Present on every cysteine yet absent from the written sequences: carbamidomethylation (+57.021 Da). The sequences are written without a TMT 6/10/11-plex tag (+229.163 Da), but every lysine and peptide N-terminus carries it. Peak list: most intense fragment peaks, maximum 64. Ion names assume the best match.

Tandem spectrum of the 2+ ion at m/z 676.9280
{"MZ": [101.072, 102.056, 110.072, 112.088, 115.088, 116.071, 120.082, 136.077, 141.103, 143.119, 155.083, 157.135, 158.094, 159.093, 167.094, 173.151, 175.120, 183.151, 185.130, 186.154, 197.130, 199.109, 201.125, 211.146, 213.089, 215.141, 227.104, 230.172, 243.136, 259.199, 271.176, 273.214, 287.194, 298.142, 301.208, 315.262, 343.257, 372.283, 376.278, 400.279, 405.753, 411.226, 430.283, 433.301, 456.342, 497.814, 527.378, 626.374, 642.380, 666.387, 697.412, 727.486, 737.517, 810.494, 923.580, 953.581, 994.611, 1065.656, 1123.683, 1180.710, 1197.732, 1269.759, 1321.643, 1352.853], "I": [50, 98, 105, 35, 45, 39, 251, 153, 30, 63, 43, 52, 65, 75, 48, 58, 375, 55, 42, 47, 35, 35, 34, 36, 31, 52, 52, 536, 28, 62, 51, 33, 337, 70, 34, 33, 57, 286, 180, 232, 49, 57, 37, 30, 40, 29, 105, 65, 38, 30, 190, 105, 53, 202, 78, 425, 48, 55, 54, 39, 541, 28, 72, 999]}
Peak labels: 102.056 immonium E; 112.088 immonium R-17; 158.094 y1-17; 175.120 y1; 230.172 tag ion; 259.199 a1; 271.176 y2-17; 287.194 b1; 298.142 internal PEA; 372.283 a2; 400.279 b2; 411.226 internal IPEA; 430.283 y4; 626.374 b4; 697.412 b5; 727.486 y7; 810.494 b6; 923.580 b7; 953.581 y9; 994.611 b8; 1065.656 b9; 1352.853 prec
Putative IDs:
- GIPEALIAALR, 0.99
Share of listed intensity explained: 60%
Cleavages seen: 9 of 10
Species: Cupriavidus necator
Precursor neutral mass: 1351.841 Da

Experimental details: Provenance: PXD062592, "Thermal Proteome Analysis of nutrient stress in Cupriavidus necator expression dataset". The sample was sourced from Cupriavidus necator H16. The sample: strain: H16; material: cells. Proteolytic enzyme: trypsin. The experiment used Q Exactive as its mass spectrometer. Note that fragments of known charge are reported as if singly charged.